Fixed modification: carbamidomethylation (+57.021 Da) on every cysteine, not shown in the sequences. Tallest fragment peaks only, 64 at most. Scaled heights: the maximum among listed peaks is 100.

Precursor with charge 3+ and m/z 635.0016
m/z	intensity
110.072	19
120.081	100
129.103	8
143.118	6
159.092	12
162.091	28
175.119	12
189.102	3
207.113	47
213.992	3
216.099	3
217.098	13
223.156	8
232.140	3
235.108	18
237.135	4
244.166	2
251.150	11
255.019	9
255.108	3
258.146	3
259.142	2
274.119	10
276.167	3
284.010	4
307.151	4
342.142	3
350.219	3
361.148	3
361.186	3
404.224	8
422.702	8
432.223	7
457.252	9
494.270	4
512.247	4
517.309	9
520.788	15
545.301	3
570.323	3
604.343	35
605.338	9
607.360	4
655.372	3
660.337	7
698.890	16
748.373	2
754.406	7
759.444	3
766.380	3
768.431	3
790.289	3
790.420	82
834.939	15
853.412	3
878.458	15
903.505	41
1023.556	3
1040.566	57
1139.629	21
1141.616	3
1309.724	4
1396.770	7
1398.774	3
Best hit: FSGSQSGLVHIWSLQTR
Probability correct: 0.99
Modifications: none
Formula: C85H131N25O25
Calculated mass: 1901.9748 Da
Source protein: Guanine nucleotide-binding protein subunit beta-like protein 1 (GNB1L, Q9BYB4)
Taxon: Homo sapiens
Neutral mass: 1901.983 Da
Residues the ladder does not order: G3-Q5, G7-L8
Labelled peaks:
110.072	19	imm H
120.081	100	imm F
129.103	8	unknown
143.118	6	unknown
159.092	12	imm W
162.091	28	unknown
175.119	12	y(1)
189.102	3	unknown
207.113	47	a(2)
213.992	3	unknown
216.099	3	int SQ
217.098	13	b(2)-H2O
223.156	8	int HI-CO
232.140	3	unknown
235.108	18	b(2)
237.135	4	int VH
244.166	2	unknown
251.150	11	int HI
255.019	9	unknown
255.108	3	unknown
258.146	3	int SGL
259.142	2	y(2)-NH3
274.119	10	b(3)-H2O
276.167	3	y(2)
284.010	4	unknown
307.151	4	unknown
342.142	3	unknown
350.219	3	int LVH
361.148	3	b(4)-H2O
361.186	3	unknown
404.224	8	y(3)
422.702	8	unknown
432.223	7	unknown
457.252	9	unknown
494.270	4	unknown
512.247	4	unknown
517.309	9	y(4)
520.788	15	y(8)(2+)
545.301	3	unknown
570.323	3	y(9)(2+)
604.343	35	y(5)
605.338	9	unknown
607.360	4	unknown
655.372	3	y(11)(2+)
660.337	7	unknown
698.890	16	y(12)(2+)
748.373	2	unknown
754.406	7	y(13)-NH3(2+)
759.444	3	unknown
766.380	3	unknown
768.431	3	unknown
790.289	3	unknown
790.420	82	y(6)
834.939	15	y(15)(2+)
853.412	3	unknown
878.458	15	y(16)(2+)
903.505	41	y(7)
1023.556	3	unknown
1040.566	57	y(8)
1139.629	21	y(9)
1141.616	3	unknown
1309.724	4	y(11)
1396.770	7	y(12)
1398.774	3	unknown

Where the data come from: Sample origin: Homo sapiens. Fragmentation technique: HCD.